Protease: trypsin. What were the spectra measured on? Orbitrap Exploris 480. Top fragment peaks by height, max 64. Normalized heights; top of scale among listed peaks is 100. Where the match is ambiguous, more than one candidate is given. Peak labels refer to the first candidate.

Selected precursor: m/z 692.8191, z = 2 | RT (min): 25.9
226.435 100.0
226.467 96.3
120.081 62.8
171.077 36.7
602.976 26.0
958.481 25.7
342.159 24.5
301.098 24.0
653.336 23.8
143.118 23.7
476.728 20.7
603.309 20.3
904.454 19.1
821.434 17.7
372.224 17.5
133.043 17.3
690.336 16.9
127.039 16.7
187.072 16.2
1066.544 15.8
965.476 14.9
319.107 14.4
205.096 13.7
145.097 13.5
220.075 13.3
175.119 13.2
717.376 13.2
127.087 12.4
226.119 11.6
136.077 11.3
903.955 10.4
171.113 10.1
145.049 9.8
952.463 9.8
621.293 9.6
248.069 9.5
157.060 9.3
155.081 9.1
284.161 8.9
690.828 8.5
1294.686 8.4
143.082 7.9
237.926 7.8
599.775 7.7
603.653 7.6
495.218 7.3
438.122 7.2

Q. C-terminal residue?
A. Tryptophan, symbol W.

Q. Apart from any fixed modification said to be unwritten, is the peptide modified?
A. Yes, it bears carbamidomethylation on C1.

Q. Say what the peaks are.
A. 133.043 [a(1)], 205.096 [y(1)], 220.075 [a(2)], 248.069 [b(2)], 301.098 [b(3)-H2O], 319.107 [b(3)], 342.159 [y(2)], 653.336 [y(5)], 821.434 [y(7)], 965.476 [y(9)], 1066.544 [y(10)]

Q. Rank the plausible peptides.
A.
- C[Carbamidomethyl]SATGSPAPTIHW [near certain]

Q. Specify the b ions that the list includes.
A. b2 and b3.